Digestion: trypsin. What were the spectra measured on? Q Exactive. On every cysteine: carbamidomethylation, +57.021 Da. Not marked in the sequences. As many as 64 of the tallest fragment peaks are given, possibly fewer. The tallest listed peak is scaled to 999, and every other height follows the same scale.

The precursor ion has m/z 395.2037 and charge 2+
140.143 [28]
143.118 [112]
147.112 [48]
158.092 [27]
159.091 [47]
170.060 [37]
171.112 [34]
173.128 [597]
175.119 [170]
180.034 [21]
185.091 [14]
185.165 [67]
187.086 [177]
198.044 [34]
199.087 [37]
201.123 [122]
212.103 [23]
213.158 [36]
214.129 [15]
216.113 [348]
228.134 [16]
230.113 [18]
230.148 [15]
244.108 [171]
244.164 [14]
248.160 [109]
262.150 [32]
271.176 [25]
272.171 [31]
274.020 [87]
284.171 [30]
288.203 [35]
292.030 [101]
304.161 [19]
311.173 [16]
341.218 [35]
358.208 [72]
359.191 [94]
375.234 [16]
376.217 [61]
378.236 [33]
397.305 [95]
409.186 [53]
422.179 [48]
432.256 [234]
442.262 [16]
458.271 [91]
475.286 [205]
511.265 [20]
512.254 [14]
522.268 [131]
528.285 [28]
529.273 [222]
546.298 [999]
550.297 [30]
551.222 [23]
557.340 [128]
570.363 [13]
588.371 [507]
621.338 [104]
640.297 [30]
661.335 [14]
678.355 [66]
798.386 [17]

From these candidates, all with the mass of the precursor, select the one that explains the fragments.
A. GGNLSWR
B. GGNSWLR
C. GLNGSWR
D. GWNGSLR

Choose D, GWNGSLR. Match counts for b and y ions: 1 for A, 2 for B, 2 for C and 6 for D.

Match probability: 99%
Annotation:
- 158.09: y1-NH3+
- 159.09: imm W
- 175.12: y1+
- 216.11: a2+
- 244.11: b2+
- 271.18: y2-NH3+
- 288.20: y2+
- 358.21: y3-NH3+
- 375.23: y3+
- 432.26: y4+
- 528.29: y5-H2O+
- 529.27: y5-NH3+
- 546.30: y5+